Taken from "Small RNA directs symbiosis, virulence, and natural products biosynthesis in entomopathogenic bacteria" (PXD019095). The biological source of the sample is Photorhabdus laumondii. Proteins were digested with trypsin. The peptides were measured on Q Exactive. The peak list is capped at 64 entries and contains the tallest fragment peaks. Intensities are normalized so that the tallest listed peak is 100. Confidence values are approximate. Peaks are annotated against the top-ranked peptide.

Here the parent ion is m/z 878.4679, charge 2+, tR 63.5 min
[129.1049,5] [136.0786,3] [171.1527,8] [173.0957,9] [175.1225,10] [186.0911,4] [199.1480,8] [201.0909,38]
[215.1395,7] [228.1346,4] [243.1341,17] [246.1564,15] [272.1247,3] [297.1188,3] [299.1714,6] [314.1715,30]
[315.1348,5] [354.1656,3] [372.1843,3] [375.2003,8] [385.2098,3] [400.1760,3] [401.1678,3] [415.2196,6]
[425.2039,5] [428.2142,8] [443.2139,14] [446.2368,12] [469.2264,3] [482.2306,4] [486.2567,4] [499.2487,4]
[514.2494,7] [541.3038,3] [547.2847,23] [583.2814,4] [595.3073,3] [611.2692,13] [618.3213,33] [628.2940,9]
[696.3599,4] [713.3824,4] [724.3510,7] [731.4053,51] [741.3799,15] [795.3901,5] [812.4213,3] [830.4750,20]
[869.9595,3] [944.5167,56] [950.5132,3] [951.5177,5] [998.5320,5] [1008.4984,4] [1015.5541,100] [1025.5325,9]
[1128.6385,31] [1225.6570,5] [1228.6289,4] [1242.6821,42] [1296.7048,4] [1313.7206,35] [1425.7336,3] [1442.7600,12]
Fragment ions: internal AT = 173.0957, internal AN = 186.0911, internal EA = 201.0909, internal EL-CO = 215.1395, internal NL = 228.1346, internal EL = 243.1341, y2 = 246.1564, internal AEA = 272.1247, internal EAN-H2O = 297.1188, internal ANL = 299.1714, b3 = 314.1715, internal EAN = 315.1348, y3 = 375.2003, a4 = 415.2196, b4-H2O = 425.2039, internal LEAN = 428.2142, b4 = 443.2139, y4 = 446.2368, a5 = 486.2567, b5 = 514.2494, y5 = 547.2847, b6-NH3 = 611.2692, y6 = 618.3213, b6 = 628.2940, a7 = 713.3824, b7-NH3 = 724.3510, y7 = 731.4053, b7 = 741.3799, b8-NH3 = 795.3901, b8 = 812.4213, y8 = 830.4750, precursor-NH3 2+ = 869.9595, y9 = 944.5167, y10-NH3 = 998.5320, b10-NH3 = 1008.4984, y10 = 1015.5541, b10 = 1025.5325, y11 = 1128.6385, y12-NH3 = 1225.6570, y12 = 1242.6821, y13 = 1313.7206, y14-NH3 = 1425.7336, y14 = 1442.7600
Best candidate: AELEANLANVLATAEAR
Match confidence: high
Theoretical neutral mass: 1754.9163 Da
Intensity explained: 88%
Cleavages seen: 13 of 16
Protein: Large ribosomal subunit protein bL9 (rplI, Q7MYU9)
Measured neutral mass: 1754.921 Da
Residues whose order the peaks leave open: A1-L3, A16-R17